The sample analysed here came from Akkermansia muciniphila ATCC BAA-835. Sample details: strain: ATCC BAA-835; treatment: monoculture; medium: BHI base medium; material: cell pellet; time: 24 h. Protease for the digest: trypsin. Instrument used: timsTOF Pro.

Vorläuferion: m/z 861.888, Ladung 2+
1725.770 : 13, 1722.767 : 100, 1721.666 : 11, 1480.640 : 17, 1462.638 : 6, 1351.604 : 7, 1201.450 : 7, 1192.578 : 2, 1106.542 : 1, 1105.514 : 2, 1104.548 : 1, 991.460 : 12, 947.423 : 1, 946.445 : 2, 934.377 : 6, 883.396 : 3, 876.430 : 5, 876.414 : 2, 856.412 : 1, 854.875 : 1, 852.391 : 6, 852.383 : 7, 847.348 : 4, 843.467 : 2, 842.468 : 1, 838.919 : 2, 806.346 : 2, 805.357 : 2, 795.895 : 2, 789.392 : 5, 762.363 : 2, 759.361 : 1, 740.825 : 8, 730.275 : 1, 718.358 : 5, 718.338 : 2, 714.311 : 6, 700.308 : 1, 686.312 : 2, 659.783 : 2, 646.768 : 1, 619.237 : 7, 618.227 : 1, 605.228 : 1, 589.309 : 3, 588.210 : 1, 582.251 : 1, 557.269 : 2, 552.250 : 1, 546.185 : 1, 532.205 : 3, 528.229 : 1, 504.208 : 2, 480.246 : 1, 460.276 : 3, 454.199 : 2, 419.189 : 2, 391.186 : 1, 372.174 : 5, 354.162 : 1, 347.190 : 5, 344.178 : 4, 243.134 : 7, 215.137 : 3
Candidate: IEEC[+57.0215]SIDSAEELAEK
Estimated confidence: very high
Modifications: carbamidomethylation on C4
Cleavages seen: 12 of 14
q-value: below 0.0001
Peak annotations:
ion	m/z
a2	215.137
b2	243.134
a3	344.178
y3	347.190
b3-H2O	354.162
b3	372.174
y4	460.276
a4	504.208
b4	532.205
y5	589.309
b5	619.237
b6-H2O	714.311
y6	718.358
y13²⁺	740.825
y7	789.392
y14²⁺	805.357
b7	847.348
y8	876.430
b8	934.377
y9	991.460
y10	1104.548
y12	1351.604
y13-H2O	1462.638
y13	1480.640
parent	1722.767